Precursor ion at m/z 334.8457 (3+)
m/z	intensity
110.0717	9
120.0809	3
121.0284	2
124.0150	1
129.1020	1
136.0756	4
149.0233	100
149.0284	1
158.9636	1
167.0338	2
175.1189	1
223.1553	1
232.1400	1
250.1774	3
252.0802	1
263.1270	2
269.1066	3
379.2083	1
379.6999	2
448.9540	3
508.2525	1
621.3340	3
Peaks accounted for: 175.1189 = y(1), 232.1400 = y(2), 379.2083 = y(3), 508.2525 = y(4), 621.3340 = y(5), 379.6999 = y(6)++, 110.0717 = imm(H), 120.0809 = imm(F)
Proposed sequence: LMHLEFGR (0.99)
Modified residues: none
Molecular formula: C45H71N13O11S
Theoretical neutral mass: 1001.5117 Da
Precursor mass error: +3.6 ppm
Intensity explained: 15%
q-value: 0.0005
Protein: Collagen alpha-3(VI) chain (COL6A3, P12111)
Location: 1991-1998
Taxon: Homo sapiens
Measured neutral mass: 1001.515 Da

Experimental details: Species: Homo sapiens. The sample: material: Dupuytren's nodule explant tissue; clinical group: Dupuytren's disease. The protease here was trypsin. MS instrument: Q Exactive.